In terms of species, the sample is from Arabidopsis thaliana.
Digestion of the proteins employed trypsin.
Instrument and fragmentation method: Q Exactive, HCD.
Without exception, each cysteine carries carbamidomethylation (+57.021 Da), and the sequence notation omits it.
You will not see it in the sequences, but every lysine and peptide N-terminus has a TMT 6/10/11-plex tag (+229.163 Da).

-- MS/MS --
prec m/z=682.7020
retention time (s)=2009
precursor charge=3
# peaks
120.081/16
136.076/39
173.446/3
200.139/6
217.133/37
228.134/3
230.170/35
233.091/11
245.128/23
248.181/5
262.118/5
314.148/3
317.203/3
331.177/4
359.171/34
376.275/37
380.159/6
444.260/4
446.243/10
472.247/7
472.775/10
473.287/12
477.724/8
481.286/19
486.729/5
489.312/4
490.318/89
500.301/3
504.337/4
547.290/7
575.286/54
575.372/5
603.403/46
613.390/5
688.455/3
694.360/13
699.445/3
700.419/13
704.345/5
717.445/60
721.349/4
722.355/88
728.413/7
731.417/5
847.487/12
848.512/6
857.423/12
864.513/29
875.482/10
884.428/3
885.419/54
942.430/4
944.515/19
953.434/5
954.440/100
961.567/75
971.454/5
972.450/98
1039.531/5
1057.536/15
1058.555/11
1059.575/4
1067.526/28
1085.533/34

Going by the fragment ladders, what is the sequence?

The 3+ precursor ion, m/z 682.7020, has neutral mass 2045.084 Da.

For the y series, read from the C-terminus and start from water plus a proton (19.018):
y1 376.275: +357.257 = K(+229.16)
y2 490.318: +114.043 = N
y3 603.403: +113.085 = L/I
y4 717.445: +114.042 = N
y5 864.513: +147.068 = F
y6 961.567: +97.054 = P
Delta (MH+ - last y): 1084.52 = a stretch that the mass alone does not identify

Take a proton (1.007) as the start and read the b series from the N-terminus:
b1 317.203: +316.196 = S with the terminal +229.16
b2 446.243: +129.040 = E
b3 575.286: +129.043 = E
b4 722.355: +147.069 = F
b5 885.419: +163.064 = Y
b6 972.450: +87.031 = S
b7 1085.533: +113.083 = L/I

The matched peptide is SEEFYSLPFNLNK, calculated mass 2045.088 Da. Caveat: nothing in these steps tells L from I.

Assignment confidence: 0.99
Annotation: imm(F) = 120.081, imm(Y) = 136.076, int(NL-CO) = 200.139, int(PF-CO) = 217.133, int(NL) = 228.134, whole tag = 230.170, int(PF) = 245.128, int(FN) = 262.118, b1+ = 317.203, int(PFN) = 359.171, y1+ = 376.275, b2+ = 446.243, y6-NH3++ = 472.775, y2-NH3+ = 473.287, y6++ = 481.286, y2+ = 490.318, a3+ = 547.290, b3+ = 575.286, y3+ = 603.403, a4+ = 694.360, y4-NH3+ = 700.419, b4-H2O+ = 704.345, y4+ = 717.445, b4+ = 722.355, y5-NH3+ = 847.487, a5+ = 857.423, y5+ = 864.513, b5+ = 885.419, b6-H2O+ = 954.440, y6+ = 961.567, b6+ = 972.450, a7+ = 1057.536, b7-H2O+ = 1067.526, b7+ = 1085.533